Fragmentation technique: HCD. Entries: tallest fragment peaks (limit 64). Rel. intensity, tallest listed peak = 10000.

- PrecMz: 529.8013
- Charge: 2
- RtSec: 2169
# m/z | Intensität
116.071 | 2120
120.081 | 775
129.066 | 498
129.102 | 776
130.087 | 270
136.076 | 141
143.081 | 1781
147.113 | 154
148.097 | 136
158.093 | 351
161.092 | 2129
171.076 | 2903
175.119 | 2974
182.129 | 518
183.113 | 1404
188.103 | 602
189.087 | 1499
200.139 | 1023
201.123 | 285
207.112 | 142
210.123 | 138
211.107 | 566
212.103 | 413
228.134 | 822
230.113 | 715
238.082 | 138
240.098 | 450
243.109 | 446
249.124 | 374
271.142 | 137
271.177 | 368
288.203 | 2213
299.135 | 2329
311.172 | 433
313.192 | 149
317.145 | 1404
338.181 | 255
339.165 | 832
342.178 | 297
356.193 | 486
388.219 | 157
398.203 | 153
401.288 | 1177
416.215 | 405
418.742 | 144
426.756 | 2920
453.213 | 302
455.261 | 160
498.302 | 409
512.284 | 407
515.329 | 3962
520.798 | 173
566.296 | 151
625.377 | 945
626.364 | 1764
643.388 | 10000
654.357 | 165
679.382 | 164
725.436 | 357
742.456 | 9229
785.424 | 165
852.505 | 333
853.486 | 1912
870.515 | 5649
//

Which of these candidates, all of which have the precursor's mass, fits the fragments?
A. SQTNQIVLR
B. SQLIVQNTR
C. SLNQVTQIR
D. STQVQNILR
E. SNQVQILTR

Answer D: STQVQNILR.

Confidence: almost certain
Assignments:
643.388 y5
742.456 y6
870.515 y7
515.329 y4
175.119 y1
171.076 b2-H2O
299.135 b3-H2O
288.203 y2
161.092 a2
853.486 y7-NH3
626.364 y5-NH3
189.087 b2
317.145 b3
401.288 y3
200.139 QV-CO internal
228.134 QV internal
230.113 TQ internal
356.193 QVQ internal
243.109 QN internal
212.103 TQ-H2O internal
498.302 y4-NH3
416.215 b4
271.177 y2-NH3
725.436 y6-NH3
158.093 y1-NH3
342.178 VQN internal
520.798 p-H2O^2
455.261 VQNI internal
388.219 a4
398.203 b4-H2O